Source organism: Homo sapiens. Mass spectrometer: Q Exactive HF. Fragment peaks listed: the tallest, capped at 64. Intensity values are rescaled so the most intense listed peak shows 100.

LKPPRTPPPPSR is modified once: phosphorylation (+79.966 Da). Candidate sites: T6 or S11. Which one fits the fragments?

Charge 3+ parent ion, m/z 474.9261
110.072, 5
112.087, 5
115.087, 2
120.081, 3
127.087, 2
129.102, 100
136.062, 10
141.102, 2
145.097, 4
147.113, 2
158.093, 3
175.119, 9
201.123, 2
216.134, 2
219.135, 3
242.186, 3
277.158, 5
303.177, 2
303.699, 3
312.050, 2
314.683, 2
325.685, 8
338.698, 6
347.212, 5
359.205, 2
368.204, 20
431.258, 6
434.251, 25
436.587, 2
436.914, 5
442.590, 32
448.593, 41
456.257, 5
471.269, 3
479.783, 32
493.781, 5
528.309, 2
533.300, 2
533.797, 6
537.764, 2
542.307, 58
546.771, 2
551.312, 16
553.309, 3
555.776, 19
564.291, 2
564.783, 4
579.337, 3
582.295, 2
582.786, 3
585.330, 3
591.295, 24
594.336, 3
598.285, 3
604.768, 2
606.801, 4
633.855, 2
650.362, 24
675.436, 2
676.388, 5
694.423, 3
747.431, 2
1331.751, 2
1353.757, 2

y(6)++ at 325.685, y(4)+ at 456.257 and y(6)+ at 650.362 can be explained by T6 but not by S11. The site is T6: LKPPRT(ph)PPPPSR.

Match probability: 0.99
Assigned peaks: 112.087 (imm. R-NH3), 158.093 (y(1)-NH3+), 175.119 (y(1)+), 242.186 (b(2)+), 277.158 (y(5)++), 325.685 (y(6)++), 359.205 (y(3)+), 456.257 (y(4)+), 493.781 (y(9)-H3PO4++), 542.307 (y(10)-H3PO4++), 553.309 (y(5)+), 582.295 (y(10)-H2O++), 582.786 (y(10)-NH3++), 591.295 (y(10)++), 650.362 (y(6)+), 675.436 (b(6)-H3PO4+)